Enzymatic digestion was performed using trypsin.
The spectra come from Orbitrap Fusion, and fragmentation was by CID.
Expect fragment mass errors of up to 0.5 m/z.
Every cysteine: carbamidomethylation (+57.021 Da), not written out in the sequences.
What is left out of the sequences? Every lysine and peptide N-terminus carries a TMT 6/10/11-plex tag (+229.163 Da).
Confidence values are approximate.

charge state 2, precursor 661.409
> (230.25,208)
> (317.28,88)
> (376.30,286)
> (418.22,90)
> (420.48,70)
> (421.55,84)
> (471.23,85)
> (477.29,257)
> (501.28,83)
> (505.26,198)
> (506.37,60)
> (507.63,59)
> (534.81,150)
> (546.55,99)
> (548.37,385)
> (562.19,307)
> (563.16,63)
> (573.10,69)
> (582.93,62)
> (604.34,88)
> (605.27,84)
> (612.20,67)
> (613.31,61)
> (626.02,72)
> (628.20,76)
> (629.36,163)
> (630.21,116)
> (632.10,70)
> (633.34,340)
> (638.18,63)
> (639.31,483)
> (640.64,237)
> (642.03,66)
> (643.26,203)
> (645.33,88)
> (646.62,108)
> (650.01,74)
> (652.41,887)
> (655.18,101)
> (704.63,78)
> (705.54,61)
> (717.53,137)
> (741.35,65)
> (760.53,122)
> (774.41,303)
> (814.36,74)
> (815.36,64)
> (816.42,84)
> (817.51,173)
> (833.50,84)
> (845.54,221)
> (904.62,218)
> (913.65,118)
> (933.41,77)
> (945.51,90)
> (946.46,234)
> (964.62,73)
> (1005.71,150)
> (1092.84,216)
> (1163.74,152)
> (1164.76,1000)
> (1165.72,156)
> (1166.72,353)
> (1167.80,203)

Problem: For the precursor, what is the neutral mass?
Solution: Neutral mass: 1320.803 Da; formula: (m/z − 1.00728) × 2.

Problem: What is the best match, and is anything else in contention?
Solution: STSGVIATK 99%

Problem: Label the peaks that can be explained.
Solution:
- 317.28: b1
- 376.30: y1
- 418.22: b2
- 477.29: y2 or a3
- 505.26: b3
- 506.37: b3 isotope
- 548.37: y3
- 562.19: b4
- 563.16: b4 isotope
- 633.34: a5
- 643.26: b5-H2O
- 652.41: parent-H2O++
- 760.53: y5
- 774.41: b6
- 817.51: y6
- 845.54: b7
- 904.62: y7
- 946.46: b8
- 1005.71: y8

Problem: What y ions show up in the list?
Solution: y1, y3, y5, y6, y7 and y8.

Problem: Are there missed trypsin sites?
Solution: No.